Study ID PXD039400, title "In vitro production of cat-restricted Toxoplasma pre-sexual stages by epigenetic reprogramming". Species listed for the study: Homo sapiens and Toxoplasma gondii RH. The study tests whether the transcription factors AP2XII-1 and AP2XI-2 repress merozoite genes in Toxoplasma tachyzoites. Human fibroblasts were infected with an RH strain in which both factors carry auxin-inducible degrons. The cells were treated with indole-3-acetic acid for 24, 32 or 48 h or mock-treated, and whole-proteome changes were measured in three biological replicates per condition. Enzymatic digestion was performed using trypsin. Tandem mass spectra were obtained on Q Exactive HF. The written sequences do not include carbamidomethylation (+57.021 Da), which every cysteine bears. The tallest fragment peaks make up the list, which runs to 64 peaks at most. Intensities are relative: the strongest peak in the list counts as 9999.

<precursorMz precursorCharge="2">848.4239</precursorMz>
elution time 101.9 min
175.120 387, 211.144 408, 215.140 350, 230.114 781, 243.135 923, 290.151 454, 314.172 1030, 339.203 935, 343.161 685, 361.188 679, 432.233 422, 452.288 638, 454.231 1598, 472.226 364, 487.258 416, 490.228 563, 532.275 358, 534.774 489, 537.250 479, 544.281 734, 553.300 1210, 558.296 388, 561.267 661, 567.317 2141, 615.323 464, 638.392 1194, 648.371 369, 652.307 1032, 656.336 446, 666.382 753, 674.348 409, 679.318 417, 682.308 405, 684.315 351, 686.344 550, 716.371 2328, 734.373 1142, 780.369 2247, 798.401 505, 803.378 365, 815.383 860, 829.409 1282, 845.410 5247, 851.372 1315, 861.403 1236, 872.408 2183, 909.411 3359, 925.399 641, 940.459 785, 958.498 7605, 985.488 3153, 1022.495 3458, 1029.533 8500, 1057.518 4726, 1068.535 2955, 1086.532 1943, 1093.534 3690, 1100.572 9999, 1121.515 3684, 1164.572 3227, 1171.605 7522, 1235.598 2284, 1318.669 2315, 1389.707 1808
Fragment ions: 175.120 y1; 215.140 a2; 243.135 b2; 314.172 b3; 532.275 b5; 615.323 y5-CH4SO; 656.336 b7-H2O; 674.348 b7; 679.318 y5; 716.371 y6-CH4SO; 780.369 y6; 845.410 y7-CH4SO; 909.411 y7; 958.498 y8-CH4SO; 1022.495 y8; 1029.533 y9-CH4SO; 1093.534 y9; 1100.572 y10-CH4SO; 1164.572 y10; 1171.605 y11-CH4SO; 1235.598 y11; 1389.707 y13-CH4SO
Best candidate: LEAFAAAIETQQTM(ox)R
Chance of being right: 0.99
Close rivals: none in contention
Modified residues: oxidation on M14; Elemental formula: C72H118N20O25S; Calculated monoisotopic mass: 1694.8298 Da; Precursor error: +2.0 ppm; Share of listed intensity explained: 58%; Cleavages seen: 10 of 14; From protein: Serine/threonine-protein phosphatase T (BN1205_096300, B6K8R8); Order taken from the database: L1-E2, Q11-M14